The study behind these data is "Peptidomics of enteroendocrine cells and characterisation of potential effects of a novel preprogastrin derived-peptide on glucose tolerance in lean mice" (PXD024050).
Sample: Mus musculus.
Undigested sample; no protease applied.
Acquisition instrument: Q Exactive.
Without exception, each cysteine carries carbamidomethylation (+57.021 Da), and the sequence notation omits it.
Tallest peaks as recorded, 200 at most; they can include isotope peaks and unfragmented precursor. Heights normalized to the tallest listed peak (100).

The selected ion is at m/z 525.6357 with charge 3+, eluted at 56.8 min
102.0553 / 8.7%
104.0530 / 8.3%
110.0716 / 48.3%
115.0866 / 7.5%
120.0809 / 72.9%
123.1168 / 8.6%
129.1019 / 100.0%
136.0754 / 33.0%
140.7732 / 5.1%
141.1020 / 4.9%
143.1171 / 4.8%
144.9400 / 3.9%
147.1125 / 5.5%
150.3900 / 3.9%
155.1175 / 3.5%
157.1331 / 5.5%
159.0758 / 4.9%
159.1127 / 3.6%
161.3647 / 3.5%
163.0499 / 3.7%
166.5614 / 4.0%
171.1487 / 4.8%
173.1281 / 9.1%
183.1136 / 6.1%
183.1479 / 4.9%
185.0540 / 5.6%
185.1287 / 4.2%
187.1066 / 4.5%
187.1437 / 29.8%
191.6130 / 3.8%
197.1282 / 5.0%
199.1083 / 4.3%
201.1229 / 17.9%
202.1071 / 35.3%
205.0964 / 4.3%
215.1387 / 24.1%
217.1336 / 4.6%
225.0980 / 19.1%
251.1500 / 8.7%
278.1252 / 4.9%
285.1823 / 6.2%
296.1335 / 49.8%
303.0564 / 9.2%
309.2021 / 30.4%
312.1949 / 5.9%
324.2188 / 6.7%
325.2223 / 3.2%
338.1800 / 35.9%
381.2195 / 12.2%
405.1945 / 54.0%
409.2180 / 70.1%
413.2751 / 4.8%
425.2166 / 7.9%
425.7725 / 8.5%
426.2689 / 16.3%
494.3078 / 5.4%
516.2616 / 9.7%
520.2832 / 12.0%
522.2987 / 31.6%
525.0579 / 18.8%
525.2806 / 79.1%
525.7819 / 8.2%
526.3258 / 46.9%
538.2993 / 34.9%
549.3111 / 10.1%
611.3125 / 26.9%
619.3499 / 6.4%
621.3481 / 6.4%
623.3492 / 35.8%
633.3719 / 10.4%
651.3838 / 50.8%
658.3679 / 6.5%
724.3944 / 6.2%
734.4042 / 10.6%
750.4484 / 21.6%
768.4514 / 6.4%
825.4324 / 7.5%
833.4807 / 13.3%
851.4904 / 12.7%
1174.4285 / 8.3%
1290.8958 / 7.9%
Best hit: LSHSLLVTLASHLPS (prob. 0.99)
PTMs: none; Backbone bonds with an ion: 8 of 14; From protein: Hemoglobin subunit alpha (HBA, P01966); Order not shown by the fragments: L1-S2, A10-S15
Ions assigned:
| m/z | ion |
|---|---|
| 611.3125 | y6 |
| 724.3944 | y7 |
| 825.4324 | y8 |
| 619.3499 | y12²⁺ |
| 201.1229 | b2 |
| 338.1800 | b3 |
| 425.2166 | b4 |
| 538.2993 | b5 |
| 651.3838 | b6 |
| 750.4484 | b7 |
| 851.4904 | b8 |
| 183.1136 | b2-H2O |
| 520.2832 | b5-H2O |
| 633.3719 | b6-H2O |
| 833.4807 | b8-H2O |
| 621.3481 | b12-H2O²⁺ |
| 173.1281 | a2 |
| 278.1252 | internal ASH-H2O |
| 296.1335 | internal ASH |
| 409.2180 | internal LASH |
| 413.2751 | internal SLLV |
| 110.0716 | imm. H |